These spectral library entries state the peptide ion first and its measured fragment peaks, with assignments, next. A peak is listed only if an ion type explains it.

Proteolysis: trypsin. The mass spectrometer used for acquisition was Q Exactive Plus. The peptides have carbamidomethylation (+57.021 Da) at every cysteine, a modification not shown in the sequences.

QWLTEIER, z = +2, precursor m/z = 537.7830
175.119 48 y1
287.150 11 a2
297.134 35 b2-H2O
304.161 8 y2
417.246 31 y3
528.281 8 y4-H2O
528.777 53 precursor-H2O²⁺
546.288 37 y4
647.336 100 y5
760.422 96 y6
Estimated confidence: 0.99

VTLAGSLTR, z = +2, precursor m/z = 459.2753
173.129 41 a2
175.118 6 y1
183.113 25 b2-H2O
187.144 23 internal TL-CO
201.123 35 b2
215.139 5 internal TL
259.139 6 y2-NH3
296.198 30 b3-H2O
314.207 4 b3
476.285 6 y4
533.305 75 y5
604.341 100 y6
717.423 83 y7
818.472 23 y8
Estimated confidence: 0.99

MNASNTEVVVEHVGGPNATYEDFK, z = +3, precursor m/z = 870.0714
110.071 15 immonium H
129.102 5 y1-H2O
141.066 4 internal AS-H2O
147.112 18 y1
158.092 14 internal NA-CO
159.077 4 internal AS
186.087 12 internal NA
216.097 7 internal NT
218.095 8 a2
229.064 30 b2-NH3
246.091 100 b2
267.107 4 internal EH
273.118 4 internal NAS
294.181 49 y2
317.127 42 b3
366.180 7 internal VEH
386.150 4 b4-H2O
409.208 18 y3
465.246 5 internal VVEH
538.251 13 y4
701.320 15 y5
717.838 14 y13²⁺
802.368 15 y6
831.903 4 y15²⁺
881.434 15 y16²⁺
930.963 18 y17²⁺
995.489 11 y18²⁺
1084.512 11 y9
1094.535 6 y20-NH3²⁺
1141.515 22 y10
1146.545 13 y21²⁺
1182.064 14 y22²⁺
1182.561 25 y22²⁺ M+1
1198.541 54 y11
1239.077 6 y23²⁺
1297.605 21 y12
1434.657 12 y13
1563.715 13 y14
1662.785 8 y15
Estimated confidence: 0.99

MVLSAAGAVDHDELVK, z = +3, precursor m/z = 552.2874
129.102 9 y1-H2O
130.086 10 y1-NH3
131.081 4 internal SA-CO
147.113 16 y1
159.077 7 internal SA
173.128 4 internal LS-CO
183.113 8 internal LS-H2O
185.164 4 internal VL-CO
200.103 5 internal AAG
201.123 6 internal LS
203.121 100 a2
213.159 2 internal VL
230.113 4 internal SAA
231.116 31 b2
246.181 6 y2
254.150 11 internal LSA-H2O
271.140 2 internal AAGA
272.160 5 internal LSA
287.137 1 internal SAAG
344.199 1 b3
359.265 2 y3
488.309 4 y4
495.222 2 internal HDEL
541.778 8 y10²⁺
577.297 11 y11²⁺
603.340 2 y5
612.813 9 y12²⁺
656.333 11 y13²⁺
712.877 7 y14²⁺
740.395 9 y6
855.419 15 y7
954.497 10 y8
1025.525 4 y9
1082.545 15 y10
1153.586 6 y11
Estimated confidence: 0.99

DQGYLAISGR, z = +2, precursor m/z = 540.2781
136.075 18 immonium Y
175.119 6 y1
226.083 20 b2-H2O
227.067 8 b2-NH3
244.093 59 b2
301.114 51 b3
302.148 8 y3-NH3
319.173 23 y3
432.256 34 y4
503.294 82 y5
616.378 78 y6
779.441 25 y7
836.462 100 y8
Estimated confidence: 0.99